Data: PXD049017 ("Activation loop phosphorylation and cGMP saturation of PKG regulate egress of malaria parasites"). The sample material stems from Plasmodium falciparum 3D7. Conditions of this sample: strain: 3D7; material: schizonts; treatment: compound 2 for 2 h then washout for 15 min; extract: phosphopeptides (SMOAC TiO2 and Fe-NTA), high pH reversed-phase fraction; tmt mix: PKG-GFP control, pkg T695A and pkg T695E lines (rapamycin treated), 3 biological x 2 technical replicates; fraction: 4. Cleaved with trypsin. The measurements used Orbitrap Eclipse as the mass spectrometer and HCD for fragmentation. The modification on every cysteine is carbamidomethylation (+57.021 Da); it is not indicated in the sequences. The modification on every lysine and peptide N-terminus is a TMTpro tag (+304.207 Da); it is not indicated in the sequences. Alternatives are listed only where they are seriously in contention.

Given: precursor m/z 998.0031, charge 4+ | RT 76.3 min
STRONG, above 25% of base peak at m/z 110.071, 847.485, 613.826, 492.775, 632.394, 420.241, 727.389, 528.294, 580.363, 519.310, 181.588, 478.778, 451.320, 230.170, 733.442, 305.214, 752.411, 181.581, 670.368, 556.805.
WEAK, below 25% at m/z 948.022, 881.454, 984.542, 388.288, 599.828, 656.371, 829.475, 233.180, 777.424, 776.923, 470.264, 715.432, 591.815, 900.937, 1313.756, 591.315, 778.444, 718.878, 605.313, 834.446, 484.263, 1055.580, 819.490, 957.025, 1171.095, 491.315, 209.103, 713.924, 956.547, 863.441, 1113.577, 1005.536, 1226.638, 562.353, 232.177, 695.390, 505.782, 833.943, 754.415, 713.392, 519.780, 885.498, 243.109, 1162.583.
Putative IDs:
- DVITNHAGNINVNSENGS(ph)NVEIKEGDEK (confidence 0.75)
- DVITNHAGNINVNS(ph)ENGSNVEIKEGDEK (confidence 0.25)
Too few site-determining ions to place the modification firmly.
Source protein: RNA-binding protein, putative (PF3D7_1110400, Q8IIQ7) | Protein positions: 25-52
Fragment ions (top candidate): {"immonium H": 110.071, "b(5)": 847.485, "b(9)^2": 613.826, "b(6)^2": 492.775, "b(3)": 632.394, "b(1)": 420.241, "b(11)^2": 727.389, "b(7)^2": 528.294, "y(2)": 580.363, "b(2)": 519.310, "y(1)": 451.320, "b(4)": 733.442, "tag ion": 305.214, "y(4)": 752.411, "b(10)^2": 670.368, "b(8)^2": 556.805, "y(12)-H3PO4^2": 948.022, "y(5)": 881.454, "b(6)": 984.542, "b(5)-H2O": 829.475, "b(12)^2 13C": 777.424, "b(12)^2": 776.923, "b(4)-H2O": 715.432, "y(6)": 1313.756, "y(8)^2": 778.444, "b(11)-NH3^2": 718.878, "b(9)-NH3^2": 605.313, "b(13)^2 13C": 834.446, "b(6)-NH3^2": 484.263, "b(7)": 1055.580, "a(5)": 819.490, "a(2)": 491.315, "internal-HA": 209.103, "y(7)^2": 713.924, "a(6)": 956.547, "y(5)-H2O": 863.441, "b(9)": 1226.638, "y(2)-H2O": 562.353, "y(3)": 695.390, "b(13)^2": 833.943, "b(7)-NH3^2": 519.780, "internal-AGN": 243.109}